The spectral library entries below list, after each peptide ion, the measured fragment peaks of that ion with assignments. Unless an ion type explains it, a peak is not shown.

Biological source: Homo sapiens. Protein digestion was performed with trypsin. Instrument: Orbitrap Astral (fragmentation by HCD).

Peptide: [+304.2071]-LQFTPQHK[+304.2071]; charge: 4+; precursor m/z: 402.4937
110.071 <35> "H immonium"
120.080 <77> "F immonium"
198.124 <5> "PQ-CO internal"
226.118 <23> "PQ internal"
271.834 <8> "y4³⁺"
294.693 <54> "y2²⁺"
305.214 <90> "whole tag"
350.208 <29> "y3-NH3²⁺"
390.304 <29> "a1"
398.240 <14> "p-NH3⁴⁺"
407.246 <55> "y4²⁺"
418.298 <100> "b1"
451.319 <73> "y1"
457.771 <23> "y5²⁺"
474.235 <4> "QFTP internal"
522.298 <23> "y6-H2O²⁺"
529.331 <5> "b2-NH3"
531.304 <70> "y6²⁺"
546.358 <35> "b2"
586.825 <14> "y7-NH3²⁺"
588.378 <48> "y2"
693.420 <8> "b3"
Match confidence: secure, 99%